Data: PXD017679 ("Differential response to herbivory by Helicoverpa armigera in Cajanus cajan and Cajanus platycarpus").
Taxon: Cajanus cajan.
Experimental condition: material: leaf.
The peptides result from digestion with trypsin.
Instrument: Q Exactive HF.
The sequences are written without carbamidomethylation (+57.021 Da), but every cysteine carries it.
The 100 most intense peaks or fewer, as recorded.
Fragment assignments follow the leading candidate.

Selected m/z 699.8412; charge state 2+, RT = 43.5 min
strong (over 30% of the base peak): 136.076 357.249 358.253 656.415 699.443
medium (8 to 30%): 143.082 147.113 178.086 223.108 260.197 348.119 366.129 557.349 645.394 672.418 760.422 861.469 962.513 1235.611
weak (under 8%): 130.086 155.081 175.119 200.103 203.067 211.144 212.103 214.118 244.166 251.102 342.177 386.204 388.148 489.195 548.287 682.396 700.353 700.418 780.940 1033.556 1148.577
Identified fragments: 147.11 [y1 +K]; 260.20 [y2 +I]; 645.39 [y6]; 760.42 [y7 +D]; 861.47 [y8 +T]; 962.51 [y9 +T]; 1033.56 [y10 +A]; 1148.58 [y11 +D]; 1235.61 [y12 +S]; 251.10 [b2 +YS]; 366.13 [b3 +D]; 130.09 [y1-NH3]; 348.12 [b3-H2O]; 223.11 [a2]; 203.07 [internal-SD]; 386.20 [internal-SNAI]; 388.15 [internal-DSNA]; 136.08 [Y immonium]
Putative peptide: YSDATTDSNAIIK
ID confidence: very strong
Modified residues: none
Elemental formula: C59H95N15O24
Error: +0.3 ppm
Bonds covered: 9 of 12
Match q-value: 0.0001
Protein match: pantothenate kinase (KK1_027172, A0A151S842)
Protein positions: 127-139
Species: Cajanus cajan
Observed mass: 1397.668 Da
Order not fixed by the main ion series: S8-I11